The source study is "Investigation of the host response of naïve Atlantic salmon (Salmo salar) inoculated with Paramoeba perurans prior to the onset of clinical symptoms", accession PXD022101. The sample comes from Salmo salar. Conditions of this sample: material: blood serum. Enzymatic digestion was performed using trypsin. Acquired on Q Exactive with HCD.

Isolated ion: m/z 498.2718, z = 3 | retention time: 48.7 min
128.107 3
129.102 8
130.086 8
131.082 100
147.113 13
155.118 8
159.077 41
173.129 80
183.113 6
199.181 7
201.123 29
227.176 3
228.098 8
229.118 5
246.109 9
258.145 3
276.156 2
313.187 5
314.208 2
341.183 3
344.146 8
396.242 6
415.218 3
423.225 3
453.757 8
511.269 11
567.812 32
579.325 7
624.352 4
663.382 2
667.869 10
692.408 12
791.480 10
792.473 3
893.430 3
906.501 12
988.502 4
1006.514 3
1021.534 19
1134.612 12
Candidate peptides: {"SASILDDVLRFEK": "99%"}
Chemical formula: C66H109N17O22
Theoretical neutral mass: 1491.7933 Da
Organism: Salmo salar
Marked peaks: 129.102 (y1-H2O); 130.086 (y1-NH3); 131.082 (a2); 147.113 (y1); 159.077 (b2); 173.129 (int. SI-CO); 183.113 (int. SI-H2O); 199.181 (int. IL-CO); 201.123 (int. SI); 227.176 (int. IL); 228.098 (b3-H2O); 229.118 (int. LD); 246.109 (b3); 258.145 (y2-H2O); 276.156 (y2); 314.208 (int. SIL); 341.183 (b4-H2O); 344.146 (int. LDD); 396.242 (y6++); 423.225 (y3); 453.757 (y7++); 511.269 (y8++); 567.812 (y9++); 579.325 (y4); 624.352 (y10++); 667.869 (y11++); 692.408 (y5); 791.480 (y6); 906.501 (y7); 1021.534 (y8); 1134.612 (y9)